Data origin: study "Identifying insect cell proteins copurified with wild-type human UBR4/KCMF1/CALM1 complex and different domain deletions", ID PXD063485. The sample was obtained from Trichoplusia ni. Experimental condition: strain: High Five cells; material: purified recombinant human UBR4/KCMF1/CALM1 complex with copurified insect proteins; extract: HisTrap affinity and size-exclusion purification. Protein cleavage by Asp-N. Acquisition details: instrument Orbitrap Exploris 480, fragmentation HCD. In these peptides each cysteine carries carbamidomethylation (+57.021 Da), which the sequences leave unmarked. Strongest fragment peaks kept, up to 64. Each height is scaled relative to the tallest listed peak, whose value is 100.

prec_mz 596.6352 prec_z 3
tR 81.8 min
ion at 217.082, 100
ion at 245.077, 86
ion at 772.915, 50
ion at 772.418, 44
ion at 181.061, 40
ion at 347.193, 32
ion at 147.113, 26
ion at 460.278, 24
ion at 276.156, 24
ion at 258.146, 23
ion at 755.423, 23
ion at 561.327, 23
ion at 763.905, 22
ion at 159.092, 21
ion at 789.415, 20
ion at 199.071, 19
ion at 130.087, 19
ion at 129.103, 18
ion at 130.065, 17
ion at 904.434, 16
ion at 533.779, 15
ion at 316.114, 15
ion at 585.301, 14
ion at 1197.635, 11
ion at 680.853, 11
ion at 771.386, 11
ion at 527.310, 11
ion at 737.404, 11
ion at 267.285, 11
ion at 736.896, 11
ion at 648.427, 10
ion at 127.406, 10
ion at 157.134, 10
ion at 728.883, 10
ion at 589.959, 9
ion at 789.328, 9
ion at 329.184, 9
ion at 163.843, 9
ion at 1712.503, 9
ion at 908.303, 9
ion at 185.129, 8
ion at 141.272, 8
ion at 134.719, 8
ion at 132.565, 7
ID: DEALRWLDNNTLAEK [near certain]
PTMs: none | Calculated mass: 1786.8850 Da | Error: -0.7 ppm | Share of listed intensity explained: 73%
Peak identities: 147.11 is y1 +K, 276.16 is y2 +E, 347.19 is y3 +A, 460.28 is y4 +L, 561.33 is y5 +T, 789.42 is y7 +NN, 904.43 is y8 +D, 736.90 is y12++, 772.42 is y13++ +A, 245.08 is b2 +DE, 316.11 is b3 +A, 585.30 is b5 +LR, 771.39 is b6 +W, 129.10 is y1-H2O, 130.09 is y1-NH3, 258.15 is y2-H2O, 329.18 is y3-H2O, 763.91 is y13-NH3++, 217.08 is a2, 157.13 is int(AL-CO), 185.13 is int(AL), 527.31 is int(ALRW), 159.09 is Imm-W, 737.40 is y12++ 13C, 772.92 is y13++ 13C